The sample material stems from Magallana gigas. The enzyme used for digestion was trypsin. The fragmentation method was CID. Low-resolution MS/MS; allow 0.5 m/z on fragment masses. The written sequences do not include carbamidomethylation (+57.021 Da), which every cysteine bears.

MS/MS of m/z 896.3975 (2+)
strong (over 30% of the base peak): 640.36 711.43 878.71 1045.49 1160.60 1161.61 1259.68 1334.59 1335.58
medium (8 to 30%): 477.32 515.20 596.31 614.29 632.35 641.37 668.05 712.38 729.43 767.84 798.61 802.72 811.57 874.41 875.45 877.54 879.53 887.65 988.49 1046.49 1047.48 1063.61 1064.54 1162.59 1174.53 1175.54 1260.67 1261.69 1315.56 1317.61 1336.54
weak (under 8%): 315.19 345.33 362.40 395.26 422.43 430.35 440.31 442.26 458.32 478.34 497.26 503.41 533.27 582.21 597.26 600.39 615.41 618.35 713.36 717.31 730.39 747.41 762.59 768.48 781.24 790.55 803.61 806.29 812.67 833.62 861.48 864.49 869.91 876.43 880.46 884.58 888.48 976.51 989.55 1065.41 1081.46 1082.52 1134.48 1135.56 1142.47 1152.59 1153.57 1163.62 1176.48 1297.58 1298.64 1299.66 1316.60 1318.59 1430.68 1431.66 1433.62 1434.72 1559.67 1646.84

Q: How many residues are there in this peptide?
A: 16 residues.

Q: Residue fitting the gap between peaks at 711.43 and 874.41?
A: The difference is 162.98, which corresponds to tyrosine (Y), residue mass 163.06.

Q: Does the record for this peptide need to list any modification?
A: None to report.

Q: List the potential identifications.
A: GLSTVCEGNYAYDQSK, confident, 99%

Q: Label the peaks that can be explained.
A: y11 = 1334.59; y6 = 711.43; y9 = 1045.49; y11 isotope = 1335.58; y5 = 640.36; y14^2+ = 811.57; y9 isotope = 1046.49; prec-H2O^2+ = 887.65; y4 = 477.32; y10 = 1174.53; y7 = 874.41; y6 isotope = 712.38; y10 isotope = 1175.54; y11^2+ = 668.05; y13^2+ = 767.84; y5 isotope = 641.37; y11-NH3 = 1317.61; b7-H2O = 729.43; y7 isotope = 875.45; b12 = 1315.56; y8 = 988.49; b10 = 1081.46; b11 = 1152.59; b6-H2O = 600.39; b5-H2O = 440.31; b11-NH3 = 1135.56; y12 = 1433.62; y12 isotope = 1434.72; b12-H2O = 1297.58; b11 isotope = 1153.57; y11-NH3 isotope = 1318.59; y3 = 362.40; b7 = 747.41; b6 = 618.35; y3-NH3 = 345.33; y8 isotope = 989.55; b5 = 458.32; y12^2+ = 717.31; b11-H2O = 1134.48; y4 isotope = 478.34; b13 = 1430.68; b10 isotope = 1082.52; a5 = 430.35

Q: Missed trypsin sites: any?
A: None were missed.

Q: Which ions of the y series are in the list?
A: y3, y4, y5, y6, y7, y8, y9, y10, y11, y12, y13 and y14.